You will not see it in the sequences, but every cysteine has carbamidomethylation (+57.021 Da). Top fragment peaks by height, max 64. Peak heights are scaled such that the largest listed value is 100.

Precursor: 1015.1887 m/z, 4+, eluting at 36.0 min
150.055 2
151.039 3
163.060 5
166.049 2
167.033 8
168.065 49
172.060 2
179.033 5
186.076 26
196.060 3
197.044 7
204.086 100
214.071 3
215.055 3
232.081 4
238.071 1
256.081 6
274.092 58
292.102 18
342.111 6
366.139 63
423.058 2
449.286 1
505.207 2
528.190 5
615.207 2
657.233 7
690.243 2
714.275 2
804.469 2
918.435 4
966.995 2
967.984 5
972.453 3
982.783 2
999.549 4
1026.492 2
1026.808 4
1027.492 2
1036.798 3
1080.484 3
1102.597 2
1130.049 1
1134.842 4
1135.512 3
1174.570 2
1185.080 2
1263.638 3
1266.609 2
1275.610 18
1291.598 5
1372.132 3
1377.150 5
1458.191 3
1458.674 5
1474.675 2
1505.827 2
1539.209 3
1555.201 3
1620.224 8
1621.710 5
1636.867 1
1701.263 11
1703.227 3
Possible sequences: not identified
Measured neutral mass: 4056.726 Da

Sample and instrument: Enzyme: trypsin. How were the ions fragmented? By HCD.